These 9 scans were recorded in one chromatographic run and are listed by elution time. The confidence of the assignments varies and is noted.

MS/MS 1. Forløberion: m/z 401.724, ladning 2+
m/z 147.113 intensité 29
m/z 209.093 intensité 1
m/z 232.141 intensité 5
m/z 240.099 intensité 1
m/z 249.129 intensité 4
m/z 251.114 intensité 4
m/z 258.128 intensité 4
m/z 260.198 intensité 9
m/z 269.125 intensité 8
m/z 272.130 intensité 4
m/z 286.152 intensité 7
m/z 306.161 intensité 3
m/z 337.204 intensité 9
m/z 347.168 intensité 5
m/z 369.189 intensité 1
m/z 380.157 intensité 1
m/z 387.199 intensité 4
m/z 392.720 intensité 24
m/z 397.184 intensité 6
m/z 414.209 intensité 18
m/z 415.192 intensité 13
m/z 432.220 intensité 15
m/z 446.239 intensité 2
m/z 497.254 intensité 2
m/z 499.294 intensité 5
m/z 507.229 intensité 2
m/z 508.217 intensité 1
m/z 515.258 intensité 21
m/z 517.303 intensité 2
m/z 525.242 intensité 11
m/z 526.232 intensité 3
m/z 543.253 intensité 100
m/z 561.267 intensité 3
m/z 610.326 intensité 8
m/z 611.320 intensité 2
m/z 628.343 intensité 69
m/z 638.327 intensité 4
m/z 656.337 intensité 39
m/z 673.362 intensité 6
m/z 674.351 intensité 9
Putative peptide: EREAGIK
Confidence: toss-up, 55%
Other possibilities: none
Precursor neutral mass: 801.433 Da
Annotated peaks: 147.113: y1; 260.198: y2; 269.125: b2-NH3; 272.130: b5 2+; 286.152: b2; 337.204: y6 2+; 387.199: a3; 392.720: p-H2O 2+; 397.184: b3-H2O; 414.209: internal-REAG; 415.192: b3; 515.258: a5; 517.303: y5; 525.242: b5-H2O; 526.232: b5-NH3; 543.253: b5; 628.343: a6; 638.327: b6-H2O; 656.337: b6

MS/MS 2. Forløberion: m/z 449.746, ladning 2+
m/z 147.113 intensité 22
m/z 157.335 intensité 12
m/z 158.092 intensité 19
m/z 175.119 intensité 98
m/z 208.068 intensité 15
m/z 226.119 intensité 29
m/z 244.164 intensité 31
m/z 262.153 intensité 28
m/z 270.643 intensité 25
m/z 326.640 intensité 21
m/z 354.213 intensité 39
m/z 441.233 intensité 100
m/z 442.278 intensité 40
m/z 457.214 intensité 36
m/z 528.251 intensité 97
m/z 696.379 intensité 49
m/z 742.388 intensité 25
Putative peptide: RGNEAPVR
Confidence: likely, 80%
Other possibilities: none
Precursor neutral mass: 897.477 Da
Annotated peaks: 158.092: y1-NH3; 175.119: y1; 354.213: y3-NH3; 441.233: p-NH3 2+; 442.278: y4; 457.214: b4; 528.251: b5; 742.388: y7

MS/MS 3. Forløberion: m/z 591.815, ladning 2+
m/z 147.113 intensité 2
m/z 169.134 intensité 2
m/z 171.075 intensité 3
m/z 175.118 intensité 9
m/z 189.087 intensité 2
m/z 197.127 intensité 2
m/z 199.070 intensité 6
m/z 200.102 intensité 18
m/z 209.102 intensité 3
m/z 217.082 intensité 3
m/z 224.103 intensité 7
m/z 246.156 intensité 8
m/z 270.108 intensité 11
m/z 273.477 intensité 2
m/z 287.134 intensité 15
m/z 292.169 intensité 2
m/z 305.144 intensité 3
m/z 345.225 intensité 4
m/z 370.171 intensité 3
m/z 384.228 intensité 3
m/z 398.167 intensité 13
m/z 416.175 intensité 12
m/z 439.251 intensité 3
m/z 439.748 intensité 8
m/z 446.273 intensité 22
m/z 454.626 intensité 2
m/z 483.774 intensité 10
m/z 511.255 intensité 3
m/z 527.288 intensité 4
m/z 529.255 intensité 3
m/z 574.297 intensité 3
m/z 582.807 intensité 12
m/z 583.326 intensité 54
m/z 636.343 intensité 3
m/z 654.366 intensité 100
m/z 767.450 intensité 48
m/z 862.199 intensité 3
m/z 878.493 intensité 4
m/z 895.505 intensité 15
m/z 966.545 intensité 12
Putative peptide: ESAQIAHTVAR
Confidence: near certain, 99%
Other possibilities: none
Precursor neutral mass: 1181.615 Da | Order not fixed by the main ion series: none
Annotated peaks: 175.118: y1; 189.087: a2; 199.070: b2-H2O; 200.102: internal-AQ; 209.102: internal-AH; 217.082: b2; 246.156: y2; 270.108: b3-H2O; 287.134: internal-SAQ; 292.169: y5 2+; 345.225: y3; 384.228: y7 2+; 398.167: b4-H2O; 416.175: b4; 439.251: y8-H2O 2+; 439.748: y8-NH3 2+; 446.273: y4; 483.774: y9 2+; 511.255: b5-H2O; 527.288: y10 2+; 529.255: b5; 582.807: p-H2O 2+; 583.326: y5; 654.366: y6; 767.450: y7; 878.493: y8-NH3; 895.505: y8; 966.545: y9

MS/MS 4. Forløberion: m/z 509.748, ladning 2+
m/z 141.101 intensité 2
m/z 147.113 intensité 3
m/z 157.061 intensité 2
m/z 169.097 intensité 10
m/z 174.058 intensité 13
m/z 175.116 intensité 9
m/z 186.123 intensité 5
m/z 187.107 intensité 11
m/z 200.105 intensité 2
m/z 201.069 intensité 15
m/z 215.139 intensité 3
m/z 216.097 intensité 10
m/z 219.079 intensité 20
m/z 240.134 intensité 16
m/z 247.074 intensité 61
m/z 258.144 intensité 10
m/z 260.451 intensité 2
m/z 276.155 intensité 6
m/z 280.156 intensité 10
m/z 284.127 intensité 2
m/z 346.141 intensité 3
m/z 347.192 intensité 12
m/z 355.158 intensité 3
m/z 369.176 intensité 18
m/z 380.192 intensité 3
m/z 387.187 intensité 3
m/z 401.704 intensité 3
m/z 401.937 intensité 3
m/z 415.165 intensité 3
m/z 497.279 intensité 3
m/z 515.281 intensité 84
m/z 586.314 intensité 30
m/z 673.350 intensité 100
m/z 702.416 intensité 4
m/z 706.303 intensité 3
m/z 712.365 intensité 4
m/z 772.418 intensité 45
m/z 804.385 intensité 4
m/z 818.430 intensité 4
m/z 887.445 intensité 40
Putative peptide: MDVSAPAAEK
Confidence: near certain, 99%
Other possibilities: none
Precursor neutral mass: 1017.481 Da | Order not fixed by the main ion series: P6-A7
Annotated peaks: 141.101: internal-AP-CO; 147.113: y1; 169.097: internal-AP; 187.107: internal-VS; 219.079: a2; 240.134: internal-APA; 247.074: b2; 258.144: y5 2+; 276.155: y2; 346.141: b3; 347.192: y3; 369.176: internal-PAAE; 415.165: b4-H2O; 515.281: y5; 586.314: y6; 673.350: y7; 772.418: y8; 887.445: y9

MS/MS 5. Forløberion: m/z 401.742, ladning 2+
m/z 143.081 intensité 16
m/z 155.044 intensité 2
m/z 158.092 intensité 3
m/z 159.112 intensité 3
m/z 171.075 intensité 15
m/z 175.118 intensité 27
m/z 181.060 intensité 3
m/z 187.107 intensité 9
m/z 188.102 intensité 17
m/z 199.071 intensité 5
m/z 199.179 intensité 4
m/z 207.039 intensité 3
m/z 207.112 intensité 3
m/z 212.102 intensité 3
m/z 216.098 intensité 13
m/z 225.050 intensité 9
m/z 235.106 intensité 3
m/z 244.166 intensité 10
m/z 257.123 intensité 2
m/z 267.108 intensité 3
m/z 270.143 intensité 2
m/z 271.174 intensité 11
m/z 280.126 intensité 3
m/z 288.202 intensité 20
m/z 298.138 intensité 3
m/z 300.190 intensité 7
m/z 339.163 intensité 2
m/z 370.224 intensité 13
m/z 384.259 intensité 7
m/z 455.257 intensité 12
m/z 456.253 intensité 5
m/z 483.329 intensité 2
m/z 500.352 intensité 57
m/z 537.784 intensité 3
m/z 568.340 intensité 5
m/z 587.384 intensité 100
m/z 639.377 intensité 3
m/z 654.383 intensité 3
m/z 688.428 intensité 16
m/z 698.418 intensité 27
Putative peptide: NTSVLIR
Confidence: very likely, 95%
Other possibilities: none
Precursor neutral mass: 801.469 Da | Order not fixed by the main ion series: V4-L5
Annotated peaks: 158.092: y1-NH3; 159.112: internal-SV-CO; 175.118: y1; 187.107: internal-SV; 188.102: a2; 199.071: b2-NH3; 216.098: b2; 271.174: y2-NH3; 288.202: y2; 300.190: internal-SVL; 384.259: y3-NH3; 483.329: y4-NH3; 500.352: y4; 587.384: y5; 688.428: y6

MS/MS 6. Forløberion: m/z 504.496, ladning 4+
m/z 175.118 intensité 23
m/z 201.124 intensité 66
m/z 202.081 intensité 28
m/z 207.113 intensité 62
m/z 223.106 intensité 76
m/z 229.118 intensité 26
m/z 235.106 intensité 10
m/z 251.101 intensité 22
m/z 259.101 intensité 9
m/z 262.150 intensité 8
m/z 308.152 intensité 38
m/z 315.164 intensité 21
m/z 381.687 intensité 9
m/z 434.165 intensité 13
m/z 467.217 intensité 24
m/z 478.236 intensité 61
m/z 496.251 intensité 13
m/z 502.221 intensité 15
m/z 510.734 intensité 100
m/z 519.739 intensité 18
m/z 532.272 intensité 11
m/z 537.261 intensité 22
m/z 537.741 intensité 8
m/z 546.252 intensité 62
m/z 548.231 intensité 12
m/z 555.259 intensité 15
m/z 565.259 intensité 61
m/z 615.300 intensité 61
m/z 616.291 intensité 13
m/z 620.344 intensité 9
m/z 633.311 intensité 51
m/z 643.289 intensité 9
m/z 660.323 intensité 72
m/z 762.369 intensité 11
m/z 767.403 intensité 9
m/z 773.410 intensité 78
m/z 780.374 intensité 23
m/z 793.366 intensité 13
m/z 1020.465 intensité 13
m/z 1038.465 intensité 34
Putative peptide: SYSNLLDLASGNFHSFSR
Confidence: near certain, 99%
Other possibilities: none
Precursor neutral mass: 2013.955 Da | Order not fixed by the main ion series: S1-Y2, S3-L5, L6-D7, S10-N12, S15-F16
Annotated peaks: 175.118: y1; 201.124: internal-LD-CO; 202.081: internal-SN; 207.113: internal-SF-CO; 223.106: a2; 229.118: internal-LD; 235.106: internal-SF; 251.101: b2; 259.101: internal-SGN; 262.150: y2; 308.152: y5-H2O 2+; 315.164: internal-SNL; 381.687: y6-H2O 2+; 434.165: b4-H2O; 467.217: y8-H2O 2+; 478.236: y4-H2O; 496.251: y4; 510.734: y9-H2O 2+; 519.739: y9 2+; 537.261: a5; 546.252: y10-H2O 2+; 548.231: b5-NH3; 555.259: y10 2+; 565.259: b5; 615.300: y5-H2O; 633.311: y5; 762.369: y6-H2O; 780.374: y6; 793.366: b7; 1020.465: y9-H2O; 1038.465: y9

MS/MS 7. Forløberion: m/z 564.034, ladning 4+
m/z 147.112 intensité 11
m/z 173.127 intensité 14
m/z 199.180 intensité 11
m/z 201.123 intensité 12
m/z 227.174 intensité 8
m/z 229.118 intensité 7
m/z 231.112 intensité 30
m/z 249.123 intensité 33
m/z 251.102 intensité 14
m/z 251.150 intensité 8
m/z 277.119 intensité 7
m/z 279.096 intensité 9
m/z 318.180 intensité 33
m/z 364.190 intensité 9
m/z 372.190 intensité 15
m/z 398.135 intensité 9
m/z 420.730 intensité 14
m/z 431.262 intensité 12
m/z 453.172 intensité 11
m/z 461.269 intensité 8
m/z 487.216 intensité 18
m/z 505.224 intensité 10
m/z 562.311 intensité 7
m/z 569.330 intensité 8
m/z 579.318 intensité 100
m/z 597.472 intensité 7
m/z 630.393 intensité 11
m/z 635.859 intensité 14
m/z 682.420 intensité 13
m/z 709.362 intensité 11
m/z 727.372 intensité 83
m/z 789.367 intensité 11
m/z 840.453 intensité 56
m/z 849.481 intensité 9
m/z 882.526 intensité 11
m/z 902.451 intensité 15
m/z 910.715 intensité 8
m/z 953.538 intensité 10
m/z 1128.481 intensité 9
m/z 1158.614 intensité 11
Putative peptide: EFLDYNNSIGFIIHEDAKK
Confidence: near certain, 99%
Other possibilities: none
Precursor neutral mass: 2252.107 Da | Order not fixed by the main ion series: E1-F2, L3-D4, Y5-S8, G10-F11, H14-E15, D16-K18
Annotated peaks: 147.112: y1; 173.127: internal-SI-CO; 199.180: internal-II-CO; 201.123: internal-SI; 227.174: internal-II; 229.118: internal-LD; 249.123: a2; 251.102: internal-DY-CO; 251.150: internal-IH; 277.119: b2; 279.096: internal-DY; 318.180: internal-IGF; 364.190: y6 2+; 372.190: b3-H2O; 420.730: y7 2+; 431.262: internal-IGFI; 453.172: internal-HEDA; 461.269: y4; 487.216: b4-H2O; 505.224: b4; 579.318: y10 2+; 635.859: y11 2+; 709.362: y6-H2O; 727.372: y6; 840.453: y7; 953.538: y8

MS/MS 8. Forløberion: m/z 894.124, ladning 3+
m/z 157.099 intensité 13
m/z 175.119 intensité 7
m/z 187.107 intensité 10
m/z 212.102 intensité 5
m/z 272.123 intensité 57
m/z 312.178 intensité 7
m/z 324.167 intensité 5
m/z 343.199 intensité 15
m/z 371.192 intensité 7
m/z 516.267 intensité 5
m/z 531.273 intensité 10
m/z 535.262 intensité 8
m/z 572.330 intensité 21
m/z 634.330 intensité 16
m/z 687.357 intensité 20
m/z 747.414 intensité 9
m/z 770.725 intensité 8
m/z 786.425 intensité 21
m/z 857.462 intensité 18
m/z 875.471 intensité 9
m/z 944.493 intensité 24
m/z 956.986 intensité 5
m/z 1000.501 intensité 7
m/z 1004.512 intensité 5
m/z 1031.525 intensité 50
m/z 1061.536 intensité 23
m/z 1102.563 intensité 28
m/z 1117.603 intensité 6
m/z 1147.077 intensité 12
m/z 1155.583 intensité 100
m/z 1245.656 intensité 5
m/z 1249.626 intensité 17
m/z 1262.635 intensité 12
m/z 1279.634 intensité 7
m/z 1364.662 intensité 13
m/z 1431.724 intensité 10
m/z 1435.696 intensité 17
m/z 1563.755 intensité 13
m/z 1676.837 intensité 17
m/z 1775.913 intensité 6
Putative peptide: GVDVPNVSHVIQADFASSAVDFLHR
Confidence: near certain, 99%
Other possibilities: none
Precursor neutral mass: 2679.350 Da | Order not fixed by the main ion series: G1-V2, P5-V7, F22-L23
Annotated peaks: 157.099: b2; 175.119: y1; 187.107: internal-VS; 212.102: internal-PN; 272.123: b3; 312.178: y2; 324.167: internal-VSH; 343.199: a4; 371.192: b4; 516.267: y9 2+; 535.262: internal-PNVSH; 572.330: y4; 634.330: internal-PNVSHV; 687.357: y5; 786.425: y6; 857.462: y7; 944.493: y8; 956.986: y17 2+; 1000.501: y18 2+; 1004.512: b10; 1031.525: y9; 1102.563: y10; 1117.603: b11; 1147.077: y21-NH3 2+; 1155.583: y21 2+; 1245.656: b12; 1249.626: y11; 1262.635: y23 2+; 1364.662: y12; 1431.724: b14; 1435.696: y13; 1563.755: y14; 1676.837: y15; 1775.913: y16

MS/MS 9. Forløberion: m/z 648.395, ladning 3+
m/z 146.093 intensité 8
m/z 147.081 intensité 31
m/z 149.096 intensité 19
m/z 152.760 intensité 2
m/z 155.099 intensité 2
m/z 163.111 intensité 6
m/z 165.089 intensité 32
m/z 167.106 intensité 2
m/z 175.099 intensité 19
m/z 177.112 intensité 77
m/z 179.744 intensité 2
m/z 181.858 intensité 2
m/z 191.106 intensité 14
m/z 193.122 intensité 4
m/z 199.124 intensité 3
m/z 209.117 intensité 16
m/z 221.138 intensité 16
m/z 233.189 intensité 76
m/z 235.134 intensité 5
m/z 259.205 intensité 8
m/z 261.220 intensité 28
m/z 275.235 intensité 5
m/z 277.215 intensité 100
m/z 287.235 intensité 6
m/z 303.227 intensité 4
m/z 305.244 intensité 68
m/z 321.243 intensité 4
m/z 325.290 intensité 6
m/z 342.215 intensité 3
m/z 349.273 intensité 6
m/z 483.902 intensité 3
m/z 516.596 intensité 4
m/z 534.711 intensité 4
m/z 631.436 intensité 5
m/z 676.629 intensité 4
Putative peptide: unidentified
Precursor neutral mass: 1942.163 Da

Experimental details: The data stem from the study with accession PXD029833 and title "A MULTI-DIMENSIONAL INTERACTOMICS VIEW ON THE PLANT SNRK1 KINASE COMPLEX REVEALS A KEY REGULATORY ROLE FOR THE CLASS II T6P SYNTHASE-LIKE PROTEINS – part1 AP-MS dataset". The sample material stems from Arabidopsis thaliana. The enzyme used for digestion was trypsin.